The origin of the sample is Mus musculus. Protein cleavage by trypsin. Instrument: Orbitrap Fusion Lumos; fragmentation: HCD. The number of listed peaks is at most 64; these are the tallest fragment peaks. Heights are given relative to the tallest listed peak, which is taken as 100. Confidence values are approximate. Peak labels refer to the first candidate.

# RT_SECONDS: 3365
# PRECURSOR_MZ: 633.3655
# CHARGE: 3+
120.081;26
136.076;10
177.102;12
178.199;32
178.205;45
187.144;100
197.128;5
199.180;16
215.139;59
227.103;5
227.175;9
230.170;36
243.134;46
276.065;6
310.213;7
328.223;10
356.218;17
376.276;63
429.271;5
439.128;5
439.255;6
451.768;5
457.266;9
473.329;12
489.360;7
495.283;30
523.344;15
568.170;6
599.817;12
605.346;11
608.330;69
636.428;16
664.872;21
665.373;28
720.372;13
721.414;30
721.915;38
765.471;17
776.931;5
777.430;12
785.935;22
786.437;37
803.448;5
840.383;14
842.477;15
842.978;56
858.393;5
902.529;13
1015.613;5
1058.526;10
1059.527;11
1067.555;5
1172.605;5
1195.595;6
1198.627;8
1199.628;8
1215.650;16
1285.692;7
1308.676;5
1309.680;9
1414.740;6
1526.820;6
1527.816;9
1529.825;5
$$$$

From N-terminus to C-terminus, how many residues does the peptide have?
The peptide is 14 residues long.

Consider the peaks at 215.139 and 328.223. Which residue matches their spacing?
It works out to 113.084, which fits leucine or isoleucine (L/I) (residue mass 113.084).

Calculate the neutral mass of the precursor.
1897.075 Da, which is the difference m/z − 1.00728 multiplied by 3.

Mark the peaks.
ion	m/z
y1 +K(tmt)	376.276
y3 +ND	605.346
y4 +D	720.372
y6^2 +LR	495.283
y8 +PE	1215.650
y8^2	608.330
y9^2 +I	664.872
y10^2 +L	721.414
y11^2 +E	785.935
y12^2 +L	842.477
b2 +TL	215.139
b3 +L	328.223
b4 +E	457.266
y8-17	1198.627
y8-17^2	599.817
y11-18^2	776.931
y11-17^2	777.430
b2-18	197.128
b3-18	310.213
b4-18	439.255
a2	187.144
a4	429.271
int. LL-28	199.180
int. PE	227.103
int. LL	227.175
int. LE	243.134
int. LLE	356.218
intact tag	230.170
y9^2 M+1	665.373
y10^2 M+1	721.915
y11^2 M+1	786.437
y8-17 M+1	1199.628

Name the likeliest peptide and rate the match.
TLLELIPELRDNDK(tmt) (0.99)

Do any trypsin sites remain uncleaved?
1; cleavage was missed after R10.

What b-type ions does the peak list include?
b2, b3 and b4.

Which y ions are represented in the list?
y1, y3, y4, y6, y8, y9, y10, y11 and y12.

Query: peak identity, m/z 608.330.
At m/z 608.330 the ion is y8^2, which denotes the last 8 residues (PELRDNDK), charge 2+.